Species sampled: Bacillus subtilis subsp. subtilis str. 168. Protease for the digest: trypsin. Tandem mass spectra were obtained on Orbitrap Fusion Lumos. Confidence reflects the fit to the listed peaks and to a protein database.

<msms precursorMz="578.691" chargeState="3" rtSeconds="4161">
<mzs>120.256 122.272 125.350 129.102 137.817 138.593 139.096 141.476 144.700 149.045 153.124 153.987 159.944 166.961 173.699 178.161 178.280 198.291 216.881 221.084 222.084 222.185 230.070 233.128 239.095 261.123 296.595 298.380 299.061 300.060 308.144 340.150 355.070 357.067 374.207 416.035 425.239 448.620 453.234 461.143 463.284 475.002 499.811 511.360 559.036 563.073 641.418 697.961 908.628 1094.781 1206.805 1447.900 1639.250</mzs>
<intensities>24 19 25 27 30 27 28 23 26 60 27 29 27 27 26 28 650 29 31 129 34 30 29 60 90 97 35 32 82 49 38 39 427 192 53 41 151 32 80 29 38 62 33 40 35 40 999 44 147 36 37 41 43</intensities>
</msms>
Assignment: (-17.03)-QDLIPYLPKPVLVKK [probable]
Modifications: cyclisation to pyroglutamate on the N-terminus | Elemental formula: C85H140N18O20 | Theoretical neutral mass: 1733.0491 Da | Bond coverage: 4 of 14 | Protein match: Probable glycine dehydrogenase (decarboxylating) subunit 2 (gcvPB, P54377) | Position in protein: 293-307 | Residues the ladder does not order: Q1-L3, P5-Y6, P8-K15
What each peak is: 908.628 y_8, 511.360 y_9 2+, 641.418 y_11 2+, 697.961 y_12 2+, 340.150 b_3, 453.234 b_4, 129.102 y_1-H2O, 425.239 a_4, 374.207 int(IPY)